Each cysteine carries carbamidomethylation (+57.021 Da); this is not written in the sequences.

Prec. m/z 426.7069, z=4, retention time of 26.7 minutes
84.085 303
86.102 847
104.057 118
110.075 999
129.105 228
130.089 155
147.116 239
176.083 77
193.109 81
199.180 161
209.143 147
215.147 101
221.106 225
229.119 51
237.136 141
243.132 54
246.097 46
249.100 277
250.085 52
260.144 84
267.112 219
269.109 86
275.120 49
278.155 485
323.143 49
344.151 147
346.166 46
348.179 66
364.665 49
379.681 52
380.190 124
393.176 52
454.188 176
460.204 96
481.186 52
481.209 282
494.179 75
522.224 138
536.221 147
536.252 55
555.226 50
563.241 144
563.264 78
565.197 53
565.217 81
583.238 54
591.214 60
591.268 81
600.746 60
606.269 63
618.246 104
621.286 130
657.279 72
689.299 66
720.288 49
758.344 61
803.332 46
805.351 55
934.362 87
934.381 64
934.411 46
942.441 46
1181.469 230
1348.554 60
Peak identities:
| m/z | ion |
|---|---|
| 278.155 | y_2 |
| 393.176 | y_3 |
| 522.224 | y_4 |
| 621.286 | y_5 |
| 758.344 | y_6 |
| 379.681 | y_6^2 |
| 606.269 | y_10^2 |
| 260.144 | y_2-H2O |
| 199.180 | a_2 |
Possible sequences:
- IIEHMNAHHVEDMK (prob. 90%)
Elemental formula: C72H114N22O22S2
Calculated monoisotopic mass: 1702.7919 Da
Intensity explained: 14%
Backbone bonds with an ion: 6 of 13
Neutral mass: 1702.798 Da

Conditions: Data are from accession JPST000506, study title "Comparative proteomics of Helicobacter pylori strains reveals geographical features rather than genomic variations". The sample: organism: Helicobacter pylori. Proteins were digested with trypsin.